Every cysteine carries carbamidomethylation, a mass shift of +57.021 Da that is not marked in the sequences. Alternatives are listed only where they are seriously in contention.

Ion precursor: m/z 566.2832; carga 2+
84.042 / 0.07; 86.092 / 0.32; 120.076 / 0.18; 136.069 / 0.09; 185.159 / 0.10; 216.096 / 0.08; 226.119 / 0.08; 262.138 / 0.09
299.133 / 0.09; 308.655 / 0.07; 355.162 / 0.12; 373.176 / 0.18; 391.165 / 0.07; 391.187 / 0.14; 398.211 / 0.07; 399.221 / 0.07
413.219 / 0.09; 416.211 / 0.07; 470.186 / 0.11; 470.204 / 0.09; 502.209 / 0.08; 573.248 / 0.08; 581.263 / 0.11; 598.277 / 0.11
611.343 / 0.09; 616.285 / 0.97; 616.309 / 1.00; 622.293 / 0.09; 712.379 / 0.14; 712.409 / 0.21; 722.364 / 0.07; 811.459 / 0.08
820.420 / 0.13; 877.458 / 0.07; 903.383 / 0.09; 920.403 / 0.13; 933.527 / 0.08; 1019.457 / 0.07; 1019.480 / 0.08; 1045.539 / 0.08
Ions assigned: 616.31 [y6]; 216.10 [b3 +GTG]; 903.38 [b10]
Top hit: GTGKDGGLGCPL (fairly high)
Modifications: only the fixed ones | Elemental formula: C46H78N14O17S | Monoisotopic mass: 1130.5390 Da | Precursor mass error: +11.3 ppm | Bond coverage: 3 of 11 | Species: Homo sapiens | Precursor neutral mass: 1130.552 Da

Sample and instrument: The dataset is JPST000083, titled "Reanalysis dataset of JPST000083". Sampled organism(s): Homo sapiens. Conditions of this sample: strain: 414C2 induced pluripotent stem cell line; material: cells. The peptides come from proteins digested with trypsin. The spectra were recorded on TripleTOF 5600.